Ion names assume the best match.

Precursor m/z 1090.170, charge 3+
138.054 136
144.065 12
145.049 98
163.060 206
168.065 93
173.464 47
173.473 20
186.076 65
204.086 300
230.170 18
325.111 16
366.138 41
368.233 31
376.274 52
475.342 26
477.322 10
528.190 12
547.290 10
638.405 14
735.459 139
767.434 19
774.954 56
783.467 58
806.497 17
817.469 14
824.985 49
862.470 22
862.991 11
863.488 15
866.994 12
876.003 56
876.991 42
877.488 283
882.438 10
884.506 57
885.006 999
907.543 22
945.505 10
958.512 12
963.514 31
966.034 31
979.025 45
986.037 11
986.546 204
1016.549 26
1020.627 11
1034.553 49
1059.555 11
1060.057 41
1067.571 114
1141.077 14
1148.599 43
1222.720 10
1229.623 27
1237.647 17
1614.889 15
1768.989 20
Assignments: 376.274 (y1) | 475.342 (y2) | 638.405 (y3) | 735.459 (y4) | 368.233 (y4++) | 806.497 (y5) | 907.543 (y6) | 1020.627 (y7) | 1222.720 (y9) | 138.054 (oxonium HexNAc fragment) | 144.065 (oxonium HexNAc fragment) | 168.065 (oxonium HexNAc-2H2O) | 186.076 (oxonium HexNAc-H2O) | 204.086 (oxonium HexNAc) | 366.138 (oxonium HexHexNAc) | 528.190 (oxonium Hex2HexNAc) | 783.467 (Y0++) | 885.006 (Y1++) | 986.546 (Y2++) | 1067.571 (Y3++) | 1148.599 (Y4++) | 1229.623 (Y5++) | 230.170 (tag ion)
Plausible peptides:
1. (tmt)-N(HexNAc2Hex8)TTLTAPYVK(tmt) (0.90)
Modified residues: a TMT 6/10/11-plex tag on the N-terminus, an N-glycan of composition HexNAc2Hex8 on N1 and a TMT 6/10/11-plex tag on K10 | Explained intensity: 64% | Backbone bonds with an ion: 8 of 9 | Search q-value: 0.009 | From protein: 1,3-beta-glucanosyltransferase (CTHT_0035460, G0S6S8) | Species: Chaetomium thermophilum | Stretches of unproven order: none

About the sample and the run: The sample was taken from Thermochaetoides thermophila. Experimental condition: strain: CGMCC 3.17990; material: mycelium; medium: CCM medium; time: 3 days growth; temperature: 30, 50 and 55 °C mixed in one TMT set; fraction: 14. Proteins were subjected to digestion with trypsin. Setup: Q Exactive Plus, HCD.